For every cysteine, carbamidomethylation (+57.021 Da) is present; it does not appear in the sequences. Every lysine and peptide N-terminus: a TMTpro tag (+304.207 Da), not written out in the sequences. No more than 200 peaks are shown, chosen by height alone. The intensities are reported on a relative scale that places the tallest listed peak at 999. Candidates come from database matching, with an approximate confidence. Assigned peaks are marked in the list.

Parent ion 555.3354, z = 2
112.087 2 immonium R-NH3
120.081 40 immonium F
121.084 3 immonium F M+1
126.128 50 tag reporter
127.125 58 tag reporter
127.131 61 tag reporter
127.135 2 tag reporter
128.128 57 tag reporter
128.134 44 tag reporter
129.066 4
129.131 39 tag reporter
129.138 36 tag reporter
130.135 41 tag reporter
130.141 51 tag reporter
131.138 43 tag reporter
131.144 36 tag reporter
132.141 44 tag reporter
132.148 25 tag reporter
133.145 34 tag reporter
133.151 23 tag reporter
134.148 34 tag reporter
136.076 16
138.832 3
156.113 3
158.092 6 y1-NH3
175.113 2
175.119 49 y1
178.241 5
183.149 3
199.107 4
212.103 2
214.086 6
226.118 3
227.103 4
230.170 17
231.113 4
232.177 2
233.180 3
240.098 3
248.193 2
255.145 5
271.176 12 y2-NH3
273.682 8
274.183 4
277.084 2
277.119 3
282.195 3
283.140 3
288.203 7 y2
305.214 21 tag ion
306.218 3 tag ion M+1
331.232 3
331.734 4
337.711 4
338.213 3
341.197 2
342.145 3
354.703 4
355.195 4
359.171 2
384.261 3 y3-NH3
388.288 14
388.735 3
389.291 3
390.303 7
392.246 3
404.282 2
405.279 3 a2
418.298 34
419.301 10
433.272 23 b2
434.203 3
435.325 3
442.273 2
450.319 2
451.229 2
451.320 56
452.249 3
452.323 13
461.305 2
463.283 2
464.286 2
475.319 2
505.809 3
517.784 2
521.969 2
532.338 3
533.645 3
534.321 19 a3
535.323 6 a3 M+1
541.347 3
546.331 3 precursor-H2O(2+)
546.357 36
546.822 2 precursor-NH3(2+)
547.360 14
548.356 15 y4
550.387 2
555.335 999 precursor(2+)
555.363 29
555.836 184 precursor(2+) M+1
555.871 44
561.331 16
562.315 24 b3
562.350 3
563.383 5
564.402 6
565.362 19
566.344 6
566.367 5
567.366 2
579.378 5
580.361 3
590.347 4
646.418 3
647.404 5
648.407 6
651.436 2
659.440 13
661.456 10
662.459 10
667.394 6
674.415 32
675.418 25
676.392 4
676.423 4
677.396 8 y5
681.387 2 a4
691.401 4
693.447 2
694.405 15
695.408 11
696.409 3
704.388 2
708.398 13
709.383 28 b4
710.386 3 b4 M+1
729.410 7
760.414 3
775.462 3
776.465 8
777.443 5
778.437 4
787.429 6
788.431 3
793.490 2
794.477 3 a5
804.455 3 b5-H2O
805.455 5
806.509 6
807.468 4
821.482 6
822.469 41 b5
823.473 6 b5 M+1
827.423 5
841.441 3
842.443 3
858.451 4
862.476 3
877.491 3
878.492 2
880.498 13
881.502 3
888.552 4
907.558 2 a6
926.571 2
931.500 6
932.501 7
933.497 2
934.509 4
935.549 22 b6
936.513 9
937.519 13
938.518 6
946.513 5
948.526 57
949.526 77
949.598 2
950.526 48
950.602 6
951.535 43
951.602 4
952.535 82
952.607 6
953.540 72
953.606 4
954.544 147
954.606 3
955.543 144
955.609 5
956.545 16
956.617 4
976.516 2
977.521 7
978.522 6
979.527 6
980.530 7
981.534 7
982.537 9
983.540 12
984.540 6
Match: GAEFLLR [high]
Mods: only the fixed ones; Molecular formula: C45[13C]7H85N11[15N]2O13; Theoretical neutral mass: 1108.6565 Da; Precursor error: -0.3 ppm; Bonds covered: 5 of 6; Source protein: Voltage-dependent calcium channel gamma-6 subunit (CACNG6, Q9BXT2); Taxon: Homo sapiens; Residues whose order the peaks leave open: G1-A2

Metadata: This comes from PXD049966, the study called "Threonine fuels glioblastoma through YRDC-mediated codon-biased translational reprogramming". organism=Homo sapiens. Sample conditions: strain: GSC456; material: glioblastoma stem cells; health: glioblastoma; fraction: 04. Proteolytic enzyme: trypsin. Setup: Orbitrap Fusion Lumos, HCD.